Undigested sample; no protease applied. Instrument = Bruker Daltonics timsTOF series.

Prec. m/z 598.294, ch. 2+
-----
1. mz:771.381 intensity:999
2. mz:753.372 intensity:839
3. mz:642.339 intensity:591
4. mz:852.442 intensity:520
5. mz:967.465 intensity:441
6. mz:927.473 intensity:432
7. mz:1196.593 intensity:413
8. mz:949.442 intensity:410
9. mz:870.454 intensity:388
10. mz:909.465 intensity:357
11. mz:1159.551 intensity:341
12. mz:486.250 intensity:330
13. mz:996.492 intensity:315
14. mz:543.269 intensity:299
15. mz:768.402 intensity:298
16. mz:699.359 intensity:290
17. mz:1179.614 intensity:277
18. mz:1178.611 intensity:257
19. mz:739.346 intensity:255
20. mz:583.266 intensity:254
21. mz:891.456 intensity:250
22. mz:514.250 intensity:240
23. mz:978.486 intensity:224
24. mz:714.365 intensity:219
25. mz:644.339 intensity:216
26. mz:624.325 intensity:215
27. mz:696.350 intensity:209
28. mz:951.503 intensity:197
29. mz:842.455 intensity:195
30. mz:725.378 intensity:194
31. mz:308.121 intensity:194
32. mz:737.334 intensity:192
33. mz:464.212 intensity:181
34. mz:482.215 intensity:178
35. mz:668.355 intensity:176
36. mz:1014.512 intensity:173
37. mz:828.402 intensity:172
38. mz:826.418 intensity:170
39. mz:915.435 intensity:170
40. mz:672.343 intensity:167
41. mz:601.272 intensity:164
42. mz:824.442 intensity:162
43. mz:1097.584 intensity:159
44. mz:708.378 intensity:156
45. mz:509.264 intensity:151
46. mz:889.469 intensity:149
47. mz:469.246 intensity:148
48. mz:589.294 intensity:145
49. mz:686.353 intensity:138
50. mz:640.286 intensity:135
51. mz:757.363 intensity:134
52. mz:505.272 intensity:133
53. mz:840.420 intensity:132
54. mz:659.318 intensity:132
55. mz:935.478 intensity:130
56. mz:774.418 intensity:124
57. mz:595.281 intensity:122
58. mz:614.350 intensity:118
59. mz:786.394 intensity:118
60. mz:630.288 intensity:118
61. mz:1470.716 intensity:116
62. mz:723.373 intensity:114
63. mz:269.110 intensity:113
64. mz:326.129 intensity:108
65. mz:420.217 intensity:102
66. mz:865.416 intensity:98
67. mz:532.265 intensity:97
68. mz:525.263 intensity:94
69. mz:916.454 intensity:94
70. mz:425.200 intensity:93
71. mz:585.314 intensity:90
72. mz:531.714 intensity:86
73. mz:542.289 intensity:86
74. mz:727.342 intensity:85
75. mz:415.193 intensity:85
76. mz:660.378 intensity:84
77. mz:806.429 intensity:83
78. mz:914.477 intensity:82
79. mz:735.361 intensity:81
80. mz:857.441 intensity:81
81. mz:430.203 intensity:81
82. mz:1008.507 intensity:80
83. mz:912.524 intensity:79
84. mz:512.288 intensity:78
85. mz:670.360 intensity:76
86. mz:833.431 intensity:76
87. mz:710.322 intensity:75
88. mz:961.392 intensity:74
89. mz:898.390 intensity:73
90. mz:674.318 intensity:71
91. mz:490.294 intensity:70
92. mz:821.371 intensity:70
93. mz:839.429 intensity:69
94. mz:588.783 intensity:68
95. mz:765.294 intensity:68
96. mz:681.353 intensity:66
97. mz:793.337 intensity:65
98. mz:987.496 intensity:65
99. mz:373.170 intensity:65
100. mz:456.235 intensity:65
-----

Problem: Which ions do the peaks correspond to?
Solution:
mz,ion
269.110,y2+
326.129,y3+
425.200,y4+
482.215,y5+
595.281,y6+
710.322,y7+
967.465,y9+
486.250,b4+
601.272,b5+
714.365,b6+
771.381,b7+
870.454,b8+
927.473,b9+
1014.512,b10+
308.121,y3-H2O+
464.212,y5-H2O+
821.371,y8-H2O+
949.442,y9-H2O+
525.263,y10-NH3++
583.266,b5-H2O+
696.350,b6-H2O+
753.372,b7-H2O+
852.442,b8-H2O+
909.465,b9-H2O+
996.492,b10-H2O+
842.455,a8+
589.294,precursor-H2O++
373.170,internal KED

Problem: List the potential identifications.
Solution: EVKEDIGVGSY
P(correct): 99%

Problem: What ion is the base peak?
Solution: m/z 771.381 is assigned as b7+, that is, the first 7 residues (EVKEDIG), charge 1+.

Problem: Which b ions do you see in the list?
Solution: b4, b5, b6, b7, b8, b9 and b10.

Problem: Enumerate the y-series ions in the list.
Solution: y2, y3, y4, y5, y6, y7 and y9.